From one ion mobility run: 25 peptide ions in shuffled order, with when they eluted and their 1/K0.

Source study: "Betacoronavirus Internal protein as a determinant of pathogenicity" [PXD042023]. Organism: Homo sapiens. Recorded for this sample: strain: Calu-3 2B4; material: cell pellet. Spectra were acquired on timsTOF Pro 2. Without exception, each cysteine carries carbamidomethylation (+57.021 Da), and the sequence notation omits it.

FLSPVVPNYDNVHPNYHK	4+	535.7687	32.8	0.905
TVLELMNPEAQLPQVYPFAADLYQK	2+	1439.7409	54.3	1.457
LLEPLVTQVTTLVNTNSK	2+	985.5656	49.8	1.220
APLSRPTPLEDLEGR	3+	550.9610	31.7	0.797
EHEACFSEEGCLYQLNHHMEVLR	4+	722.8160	36.1	0.962
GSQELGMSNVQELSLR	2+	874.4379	38.5	1.133
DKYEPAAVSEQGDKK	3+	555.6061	12.3	0.852
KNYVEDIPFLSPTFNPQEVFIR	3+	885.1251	52.3	0.986
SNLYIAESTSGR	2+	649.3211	23.1	0.937
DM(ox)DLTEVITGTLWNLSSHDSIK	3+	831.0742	54.7	1.104
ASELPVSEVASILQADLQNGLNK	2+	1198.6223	54.8	1.310
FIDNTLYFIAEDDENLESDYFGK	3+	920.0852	53.9	1.008
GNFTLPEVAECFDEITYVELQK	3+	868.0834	54.6	1.061
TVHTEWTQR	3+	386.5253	12.2	0.720
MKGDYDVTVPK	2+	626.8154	20.5	0.929
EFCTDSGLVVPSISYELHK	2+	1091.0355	42.8	1.366
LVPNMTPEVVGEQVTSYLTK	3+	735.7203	49.6	0.999
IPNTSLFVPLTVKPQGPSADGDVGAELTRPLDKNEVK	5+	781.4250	43.5	1.059
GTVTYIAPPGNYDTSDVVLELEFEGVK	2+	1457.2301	51.9	1.468
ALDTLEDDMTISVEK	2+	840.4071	41.4	1.099
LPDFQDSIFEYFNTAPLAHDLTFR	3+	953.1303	56.3	1.104
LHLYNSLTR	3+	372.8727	22.9	0.747
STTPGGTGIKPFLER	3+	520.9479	28.7	0.853
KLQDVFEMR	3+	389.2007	30.5	0.708
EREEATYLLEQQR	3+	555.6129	24.9	0.849